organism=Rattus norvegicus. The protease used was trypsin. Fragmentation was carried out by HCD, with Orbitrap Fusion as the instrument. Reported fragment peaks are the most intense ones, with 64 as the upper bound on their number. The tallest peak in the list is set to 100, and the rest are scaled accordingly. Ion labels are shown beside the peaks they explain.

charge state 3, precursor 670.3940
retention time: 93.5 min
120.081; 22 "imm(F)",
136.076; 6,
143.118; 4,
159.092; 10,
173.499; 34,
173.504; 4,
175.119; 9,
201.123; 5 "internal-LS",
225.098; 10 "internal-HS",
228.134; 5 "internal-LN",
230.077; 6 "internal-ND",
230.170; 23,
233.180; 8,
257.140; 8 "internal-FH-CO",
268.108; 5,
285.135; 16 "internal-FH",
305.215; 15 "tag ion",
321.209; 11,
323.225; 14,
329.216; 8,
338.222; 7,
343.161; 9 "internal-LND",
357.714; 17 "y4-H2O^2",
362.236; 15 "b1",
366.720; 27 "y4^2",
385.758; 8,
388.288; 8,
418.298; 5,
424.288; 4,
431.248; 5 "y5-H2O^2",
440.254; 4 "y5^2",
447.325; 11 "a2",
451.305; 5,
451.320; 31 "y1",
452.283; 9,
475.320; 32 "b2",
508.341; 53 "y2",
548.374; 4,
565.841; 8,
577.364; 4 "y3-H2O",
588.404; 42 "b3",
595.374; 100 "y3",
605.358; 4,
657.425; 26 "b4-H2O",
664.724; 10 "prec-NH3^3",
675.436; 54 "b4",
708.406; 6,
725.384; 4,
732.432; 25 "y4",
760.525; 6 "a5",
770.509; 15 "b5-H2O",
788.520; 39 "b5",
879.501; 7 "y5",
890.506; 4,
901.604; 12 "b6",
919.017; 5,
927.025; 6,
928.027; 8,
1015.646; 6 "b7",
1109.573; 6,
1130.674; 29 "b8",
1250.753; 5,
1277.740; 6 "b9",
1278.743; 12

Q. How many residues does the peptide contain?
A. 13 amino acid residues.

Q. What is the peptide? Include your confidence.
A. [+304.2071]-GLLSLLNDFHSGK[+304.2071]
Certainty: 99%

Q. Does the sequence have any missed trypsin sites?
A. The peptide contains none.

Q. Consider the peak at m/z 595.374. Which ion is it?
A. Peak at m/z 595.374, assigned y3: the last 3 residues (SGK), charge 1+.

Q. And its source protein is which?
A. Coiled-coil domain containing 28A (Ccdc28a, A0A8I5ZQU5), residues 91 to 103 (not unique: other genes encoding it, 1).

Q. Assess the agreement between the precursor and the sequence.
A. The m/z should be 670.3940 in theory, so the error is 0.0 ppm.